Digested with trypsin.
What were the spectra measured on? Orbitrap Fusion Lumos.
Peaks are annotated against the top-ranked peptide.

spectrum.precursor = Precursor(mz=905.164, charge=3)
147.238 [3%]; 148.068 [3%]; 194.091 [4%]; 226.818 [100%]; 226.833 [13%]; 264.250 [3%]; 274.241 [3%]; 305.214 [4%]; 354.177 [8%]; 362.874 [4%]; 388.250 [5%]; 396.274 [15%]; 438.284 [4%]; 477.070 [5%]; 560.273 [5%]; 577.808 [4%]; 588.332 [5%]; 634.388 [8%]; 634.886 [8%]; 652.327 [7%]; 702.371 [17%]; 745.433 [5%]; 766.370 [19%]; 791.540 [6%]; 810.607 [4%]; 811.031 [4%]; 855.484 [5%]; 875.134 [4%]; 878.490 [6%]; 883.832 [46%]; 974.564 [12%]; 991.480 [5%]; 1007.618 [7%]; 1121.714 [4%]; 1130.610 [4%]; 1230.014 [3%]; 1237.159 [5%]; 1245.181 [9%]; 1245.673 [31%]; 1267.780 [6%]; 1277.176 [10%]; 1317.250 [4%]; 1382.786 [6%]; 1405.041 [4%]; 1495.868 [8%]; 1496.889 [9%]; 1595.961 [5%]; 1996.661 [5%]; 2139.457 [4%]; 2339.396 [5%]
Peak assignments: 791.54 y4, 396.27 y4++, 1007.62 y6 +TD, 1267.78 y8 +FL, 634.39 y8++, 1382.79 y9 +D, 1495.87 y10 +L, 974.56 y14++, 652.33 b3 +[+304.2071]-M[+15.9949]AE, 766.37 b4 +N, 991.48 b6 +PQ, 588.33 b3-CH4SO, 702.37 b4-CH4SO, 883.83 prec-CH4SO+++, 354.18 int PQQ, 305.21 tag ion, 634.89 y8++ isotope
ID: [+304.2071]-M[+15.9949]AENPQQVLDFLTDLAK[+304.2071]R
How sure: 90%
Explained intensity: 39% | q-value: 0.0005